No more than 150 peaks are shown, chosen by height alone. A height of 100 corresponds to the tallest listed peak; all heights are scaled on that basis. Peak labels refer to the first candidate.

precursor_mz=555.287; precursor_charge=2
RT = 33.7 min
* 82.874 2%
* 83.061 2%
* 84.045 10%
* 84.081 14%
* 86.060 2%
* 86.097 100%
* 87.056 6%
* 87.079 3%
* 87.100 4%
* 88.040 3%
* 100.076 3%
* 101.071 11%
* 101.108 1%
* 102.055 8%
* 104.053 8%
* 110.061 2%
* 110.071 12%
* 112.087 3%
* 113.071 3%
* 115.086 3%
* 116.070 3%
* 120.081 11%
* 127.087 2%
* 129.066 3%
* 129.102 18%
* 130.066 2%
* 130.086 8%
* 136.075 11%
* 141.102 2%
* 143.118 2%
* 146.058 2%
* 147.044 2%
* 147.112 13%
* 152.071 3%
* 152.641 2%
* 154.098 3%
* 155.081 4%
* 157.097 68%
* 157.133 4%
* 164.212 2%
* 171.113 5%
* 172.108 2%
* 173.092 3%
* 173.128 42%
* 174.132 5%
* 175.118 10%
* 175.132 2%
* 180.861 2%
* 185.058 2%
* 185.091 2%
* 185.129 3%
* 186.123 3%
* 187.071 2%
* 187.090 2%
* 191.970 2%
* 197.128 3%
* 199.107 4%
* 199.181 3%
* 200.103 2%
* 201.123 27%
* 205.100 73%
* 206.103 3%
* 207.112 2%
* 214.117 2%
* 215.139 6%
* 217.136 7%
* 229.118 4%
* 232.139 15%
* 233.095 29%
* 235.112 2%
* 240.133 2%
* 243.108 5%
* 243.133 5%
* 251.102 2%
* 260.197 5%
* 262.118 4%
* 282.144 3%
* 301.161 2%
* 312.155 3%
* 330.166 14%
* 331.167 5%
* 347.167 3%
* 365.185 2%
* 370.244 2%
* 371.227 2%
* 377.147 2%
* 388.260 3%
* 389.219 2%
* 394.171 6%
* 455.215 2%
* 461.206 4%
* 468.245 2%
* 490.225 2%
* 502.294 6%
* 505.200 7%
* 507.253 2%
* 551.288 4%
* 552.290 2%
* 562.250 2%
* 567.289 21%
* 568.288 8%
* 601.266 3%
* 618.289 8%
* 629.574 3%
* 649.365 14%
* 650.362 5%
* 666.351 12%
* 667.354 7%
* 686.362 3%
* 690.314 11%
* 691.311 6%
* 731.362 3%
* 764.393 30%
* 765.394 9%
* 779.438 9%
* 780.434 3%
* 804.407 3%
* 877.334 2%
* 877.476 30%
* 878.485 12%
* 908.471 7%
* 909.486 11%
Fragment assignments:
- 147.112: y(1) +K
- 260.197: y(2) +I
- 502.294: y(4) +NQ
- 649.365: y(5) +F
- 764.393: y(6) +D
- 877.476: y(7) +I
- 233.095: b(2) +TM
- 461.206: b(4) +ID
- 129.102: y(1)-H2O
- 130.086: y(1)-NH3
- 370.244: y(3)-H2O
- 371.227: y(3)-NH3
- 205.100: a(2)
- 377.147: int. DFN
- 490.225: int. IDFN
- 505.200: int. DFNQ
- 84.045: Q-NH3 immonium
- 84.081: K-NH3 immonium
- 86.097: L/I immonium
- 87.056: N immonium
- 88.040: D immonium
- 101.071: Q immonium
- 101.108: K immonium
- 104.053: M immonium
- 120.081: F immonium
- 87.100: L/I immonium iso1
- 206.103: a(2) iso1
- 765.394: y(6) iso1
- 878.485: y(7) iso1
Interpretation: TMIDFNQIK, very strong
Modified residues: none
Formula: C49H80N12O15S
Monoisotopic mass: 1108.5587 Da
Share of listed intensity explained: 46%
Cleavages seen: 6 of 8
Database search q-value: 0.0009
Taxon: Pseudoramibacter alactolyticus
Precursor neutral mass: 1108.559 Da
Residues whose order the peaks leave open: T1-M2, N6-Q7

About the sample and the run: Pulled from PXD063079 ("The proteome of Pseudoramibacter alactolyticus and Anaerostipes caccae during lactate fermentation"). Organisms in this study: Anaerostipes caccae and Pseudoramibacter alactolyticus. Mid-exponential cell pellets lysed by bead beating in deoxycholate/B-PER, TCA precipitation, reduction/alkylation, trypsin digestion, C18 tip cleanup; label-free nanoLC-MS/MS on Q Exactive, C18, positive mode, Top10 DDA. Conditions of this sample: material: cells; time: mid-exponential phase. Digestion enzyme: trypsin. MS2 spectra: HCD, acquired on Q Exactive.